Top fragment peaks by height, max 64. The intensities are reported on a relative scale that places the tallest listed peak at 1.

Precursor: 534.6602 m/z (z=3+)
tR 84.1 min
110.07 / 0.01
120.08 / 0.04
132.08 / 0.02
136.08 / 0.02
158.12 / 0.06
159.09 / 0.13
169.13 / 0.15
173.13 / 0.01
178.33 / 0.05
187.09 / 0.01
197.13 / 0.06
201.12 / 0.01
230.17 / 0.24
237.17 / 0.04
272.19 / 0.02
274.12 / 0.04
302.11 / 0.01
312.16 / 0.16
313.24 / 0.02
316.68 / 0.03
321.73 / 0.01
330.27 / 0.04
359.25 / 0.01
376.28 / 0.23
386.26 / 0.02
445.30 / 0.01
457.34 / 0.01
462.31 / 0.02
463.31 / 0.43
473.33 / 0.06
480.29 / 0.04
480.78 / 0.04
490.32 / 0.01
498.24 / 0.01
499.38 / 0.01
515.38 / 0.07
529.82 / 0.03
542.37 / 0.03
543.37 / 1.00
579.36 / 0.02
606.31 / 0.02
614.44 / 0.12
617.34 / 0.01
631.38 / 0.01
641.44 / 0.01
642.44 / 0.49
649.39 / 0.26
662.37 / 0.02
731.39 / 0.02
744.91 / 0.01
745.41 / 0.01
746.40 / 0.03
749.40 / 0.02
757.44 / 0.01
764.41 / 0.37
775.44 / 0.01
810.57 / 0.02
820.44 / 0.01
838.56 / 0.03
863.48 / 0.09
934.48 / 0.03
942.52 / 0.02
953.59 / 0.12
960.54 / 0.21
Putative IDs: {"(tmt)-IK(lac)VPVDWSK(tmt)": 0.75}
Neutral mass: 1600.959 Da
Labelled peaks: 159.09 imm W | 169.13 int VP-CO | 197.13 int VP | 230.17 cleaved tag | 272.19 b2^2 | 274.12 int WS | 302.11 int DW | 312.16 int PVD | 316.68 y3-NH3^2 | 321.73 b3^2 | 359.25 y1-NH3 | 376.28 y1 | 445.30 y2-H2O | 463.31 y2 | 480.78 y6^2 | 498.24 int PVDW | 515.38 a2 | 543.37 b2 | 614.44 a3 | 631.38 y3-H2O | 642.44 b3 | 649.39 y3 | 746.40 y4-H2O | 764.41 y4 | 810.57 a5 | 838.56 b5 | 863.48 y5 | 942.52 y6-H2O | 953.59 b6 | 960.54 y6

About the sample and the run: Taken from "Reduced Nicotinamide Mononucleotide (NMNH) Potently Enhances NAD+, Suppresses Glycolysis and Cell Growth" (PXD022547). The analysed material came from Homo sapiens. Experimental condition: material: cultured cells. The sample was digested using trypsin. Run on Orbitrap Fusion Lumos, fragmented with HCD.